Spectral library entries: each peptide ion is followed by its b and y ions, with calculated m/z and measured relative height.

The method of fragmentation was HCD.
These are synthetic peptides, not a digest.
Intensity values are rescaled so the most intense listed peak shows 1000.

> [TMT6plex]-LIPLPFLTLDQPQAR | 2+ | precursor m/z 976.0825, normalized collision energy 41
343.254 (1000) [b1]
599.326 (490) [y5]
456.338 (420) [b2]
1495.827 (140) [y13]
471.267 (130) [y4]
175.119 (90) [y1]
666.475 (90) [b4]
1285.690 (90) [y11]
553.391 (40) [b3]
928.485 (40) [y8]
714.353 (30) [y6]
1041.569 (30) [y9]
246.156 (20) [y2]
521.288 (20) [y9^2+]
827.437 (20) [y7]
910.596 (20) [b6]
1188.637 (20) [y10]
1608.911 (20) [y14]
1398.774 (10) [y12]

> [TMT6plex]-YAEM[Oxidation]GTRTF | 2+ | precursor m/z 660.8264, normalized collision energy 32
593.313 (1000) [b3]
393.234 (460) [b1]
527.763 (430) [b7^2+]
267.134 (410) [y2]
581.304 (300) [y5]
464.271 (290) [b2]
928.419 (270) [y8]
728.340 (220) [y6]
740.349 (210) [b4]
578.287 (190) [b8^2+]
524.283 (170) [y4]
898.418 (170) [b6]
166.086 (160) [y1]
797.370 (120) [b5]
857.382 (120) [y7]
423.235 (90) [y3]

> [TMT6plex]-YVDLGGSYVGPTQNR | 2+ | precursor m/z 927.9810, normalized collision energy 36
607.329 (1000) [b3]
1248.633 (770) [y12]
393.234 (570) [b1]
1135.549 (420) [y11]
1462.729 (360) [y14]
1363.660 (290) [y13]
492.302 (280) [b2]
1183.620 (260) [b9]
921.488 (220) [b7]
1084.551 (220) [b8]
175.119 (180) [y1]
672.342 (180) [y6]
1240.641 (160) [b10]
1078.528 (120) [y10]
720.413 (80) [b4]
771.411 (70) [y7]
834.456 (70) [b6]
615.321 (60) [y5]
777.434 (50) [b5]
289.162 (40) [y2]

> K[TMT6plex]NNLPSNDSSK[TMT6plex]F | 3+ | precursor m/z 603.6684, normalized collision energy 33
586.351 (1000) [b3]
1110.563 (520) [y8]
699.435 (470) [b4]
472.308 (370) [b2]
555.785 (350) [y8^2+]
697.408 (260) [y4]
610.376 (170) [y3]
812.435 (140) [y5]
1013.510 (130) [y7]
166.086 (110) [y1]
523.344 (100) [y2]
926.478 (100) [y6]
556.799 (80) [b8^2+]
293.679 (70) [b3^2+]
1112.590 (70) [b8]
350.221 (40) [b4^2+]
398.748 (30) [b5^2+]

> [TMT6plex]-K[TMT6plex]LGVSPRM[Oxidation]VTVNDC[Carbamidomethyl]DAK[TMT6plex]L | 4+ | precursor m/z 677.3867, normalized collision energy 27
624.697 (1000) [b13^3+]
560.397 (784) [y3]
716.383 (757) [b15^3+]
675.424 (648) [y4]
489.360 (595) [y2]
835.455 (432) [y5]
586.355 (297) [b12^3+]
548.341 (243) [b11^3+]
740.062 (189) [b16^3+]
294.218 (135) [b1^2+]
515.318 (135) [b10^3+]
350.760 (108) [b2^2+]
428.805 (108) [b4^2+]
472.321 (108) [b5^2+]
950.481 (108) [y6]
132.102 (81) [y1]
379.270 (81) [b3^2+]
418.231 (81) [y5^2+]
475.744 (81) [y6^2+]
772.473 (81) [b10^2+]
879.029 (81) [b12^2+]
936.542 (81) [b13^2+]
1064.524 (81) [y7]
532.766 (54) [y7^2+]
822.008 (54) [b11^2+]
859.148 (54) [b17^3+]
1004.014 (54) [y16^2+]
245.184 (27) [y2^2+]
399.601 (27) [b7^3+]

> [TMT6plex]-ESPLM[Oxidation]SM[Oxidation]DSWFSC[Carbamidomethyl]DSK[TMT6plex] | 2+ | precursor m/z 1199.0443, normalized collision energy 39
463.308 (1000) [y2]
359.213 (530) [b1]
446.245 (470) [b2]
825.397 (300) [y5]
376.276 (280) [y1]
656.382 (280) [b4]
972.466 (220) [y6]
738.365 (180) [y4]
578.335 (150) [y3]
1245.577 (150) [y8]
1158.545 (100) [y7]
543.298 (60) [b3]
803.417 (40) [b5]
1360.604 (40) [y9]
890.449 (20) [b6]

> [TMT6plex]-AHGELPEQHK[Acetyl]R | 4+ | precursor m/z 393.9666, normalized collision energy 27
312.669 (1000) [b4^2+]
369.211 (900) [b5^2+]
219.637 (860) [b2^2+]
418.722 (840) [y6^2+]
482.283 (590) [y3]
345.224 (550) [y2]
301.207 (490) [b1]
624.330 (480) [b4]
737.414 (320) [b5]
241.645 (310) [y3^2+]
248.147 (310) [b3^2+]
610.342 (280) [y4]
175.119 (260) [y1]
410.214 (240) [b9^3+]
438.266 (210) [b2]
739.385 (140) [y5]
475.264 (120) [y7^2+]
495.288 (100) [b3]
417.737 (90) [b6^2+]
568.296 (70) [y9^2+]
279.484 (50) [y6^3+]
305.675 (30) [y4^2+]